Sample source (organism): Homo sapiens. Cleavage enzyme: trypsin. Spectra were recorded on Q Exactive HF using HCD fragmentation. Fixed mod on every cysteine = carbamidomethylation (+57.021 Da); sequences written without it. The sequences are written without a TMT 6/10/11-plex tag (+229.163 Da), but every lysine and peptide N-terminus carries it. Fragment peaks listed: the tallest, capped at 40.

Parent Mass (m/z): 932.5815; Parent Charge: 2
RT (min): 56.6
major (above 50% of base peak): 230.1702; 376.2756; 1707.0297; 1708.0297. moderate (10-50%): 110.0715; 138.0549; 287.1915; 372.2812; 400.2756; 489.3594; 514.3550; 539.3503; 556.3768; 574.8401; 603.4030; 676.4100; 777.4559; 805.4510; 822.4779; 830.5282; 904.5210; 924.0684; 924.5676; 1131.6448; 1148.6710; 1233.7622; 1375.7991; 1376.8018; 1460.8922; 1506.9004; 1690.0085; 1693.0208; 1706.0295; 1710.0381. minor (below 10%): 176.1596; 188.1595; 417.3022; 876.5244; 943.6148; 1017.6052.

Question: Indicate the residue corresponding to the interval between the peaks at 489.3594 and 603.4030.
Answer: Delta = 114.0436; match: asparagine (N) (residue mass 114.0429).

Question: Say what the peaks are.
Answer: y1 (376.2756); y2 (489.3594); y3 (603.4030); y5 (830.5282); y6 (943.6148); b1 (287.1915); b2 (400.2756); b3 (556.3768); b5 (822.4779); b8 (1148.6710); b8++ (574.8401); b10 (1375.7991); b3-NH3 (539.3503); b4-NH3 (676.4100); b5-NH3 (805.4510); b6-NH3 (904.5210); b7-NH3 (1017.6052); b8-NH3 (1131.6448); a2 (372.2812); p-NH3++ (924.0684); imm H (110.0715); cleaved tag (230.1702); p-NH3++ M+1 (924.5676); b10 M+1 (1376.8018)

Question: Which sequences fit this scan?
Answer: GIRHEVININLK
Conf.: high, 99%
Other possibilities: n/a